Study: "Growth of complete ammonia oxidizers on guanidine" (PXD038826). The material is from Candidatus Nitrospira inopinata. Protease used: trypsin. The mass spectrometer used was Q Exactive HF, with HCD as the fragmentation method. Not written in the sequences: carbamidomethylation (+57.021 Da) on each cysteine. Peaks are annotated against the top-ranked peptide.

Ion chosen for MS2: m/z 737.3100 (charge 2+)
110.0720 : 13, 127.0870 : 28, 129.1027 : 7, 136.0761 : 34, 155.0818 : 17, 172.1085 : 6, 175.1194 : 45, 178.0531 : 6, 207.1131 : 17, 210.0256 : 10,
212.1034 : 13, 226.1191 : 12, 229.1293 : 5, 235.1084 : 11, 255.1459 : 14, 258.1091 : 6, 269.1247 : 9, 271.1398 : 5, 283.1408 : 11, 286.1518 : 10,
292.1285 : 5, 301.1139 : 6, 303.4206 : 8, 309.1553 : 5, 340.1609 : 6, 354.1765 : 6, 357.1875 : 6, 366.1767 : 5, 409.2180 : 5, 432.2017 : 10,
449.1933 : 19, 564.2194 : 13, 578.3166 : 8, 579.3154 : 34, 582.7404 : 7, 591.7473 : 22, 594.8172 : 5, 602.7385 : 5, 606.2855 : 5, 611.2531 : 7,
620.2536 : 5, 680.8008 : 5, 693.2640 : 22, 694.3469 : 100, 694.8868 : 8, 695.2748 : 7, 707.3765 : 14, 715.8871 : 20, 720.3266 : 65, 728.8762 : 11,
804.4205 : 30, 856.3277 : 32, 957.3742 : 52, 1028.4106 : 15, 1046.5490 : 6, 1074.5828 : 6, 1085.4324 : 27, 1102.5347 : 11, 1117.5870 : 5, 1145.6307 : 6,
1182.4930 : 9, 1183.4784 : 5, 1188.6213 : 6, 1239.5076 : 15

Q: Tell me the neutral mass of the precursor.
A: First m/z − 1.00728, then × 2: 1472.605 Da.

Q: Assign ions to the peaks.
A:
mz,ion
136.0761,immonium Y
175.1194,y(1)
207.1131,a(2)
212.1034,internal GPG
226.1191,internal AGP
235.1084,b(2)
283.1408,internal AGPG
292.1285,b(3)
449.1933,y(3)
564.2194,y(4)
582.7404,y(10)-H2O(2+)
591.7473,y(10)(2+)
611.2531,y(11)-H2O(2+)
620.2536,y(11)(2+)
693.2640,y(5)
856.3277,y(6)
957.3742,y(7)
1028.4106,y(8)
1085.4324,y(9)
1182.4930,y(10)
1239.5076,y(11)

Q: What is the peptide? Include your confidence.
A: YAGPGATYEDNCR [high]

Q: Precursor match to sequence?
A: From the calculated m/z, 737.3068, an error of +4.3 ppm follows.